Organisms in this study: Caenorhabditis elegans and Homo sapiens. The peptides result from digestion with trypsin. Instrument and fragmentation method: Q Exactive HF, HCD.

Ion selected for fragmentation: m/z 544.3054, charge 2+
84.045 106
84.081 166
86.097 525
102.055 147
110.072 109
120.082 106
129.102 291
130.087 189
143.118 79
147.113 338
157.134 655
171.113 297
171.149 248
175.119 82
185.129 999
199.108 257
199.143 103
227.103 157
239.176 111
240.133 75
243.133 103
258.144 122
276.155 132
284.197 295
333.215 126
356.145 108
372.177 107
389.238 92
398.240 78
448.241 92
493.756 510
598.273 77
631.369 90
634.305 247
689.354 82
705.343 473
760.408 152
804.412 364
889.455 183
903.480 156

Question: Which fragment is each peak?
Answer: [(84.045, "Imm-E-H2O"), (84.081, "Imm-K-NH3"), (86.097, "Imm-L/I"), (102.055, "Imm-E"), (129.102, "y1-H2O"), (130.087, "y1-NH3"), (143.118, "internal-VA-CO"), (147.113, "y1"), (157.134, "a2"), (171.113, "internal-VA"), (171.149, "internal-VV-CO"), (185.129, "b2"), (199.143, "internal-VV"), (284.197, "b3"), (333.215, "y3"), (448.241, "y4"), (634.305, "y6"), (705.343, "y7"), (804.412, "y8"), (903.480, "y9")]

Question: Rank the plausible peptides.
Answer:
1. ALVVAGEDSVK, almost certain, 99%

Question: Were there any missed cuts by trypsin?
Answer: No, none.

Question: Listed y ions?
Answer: y1, y3, y4, y6, y7, y8 and y9.

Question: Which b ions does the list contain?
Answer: b2 and b3.

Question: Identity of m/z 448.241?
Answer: What appears at m/z 448.241 is y4, namely the last 4 residues (DSVK), charge 1+.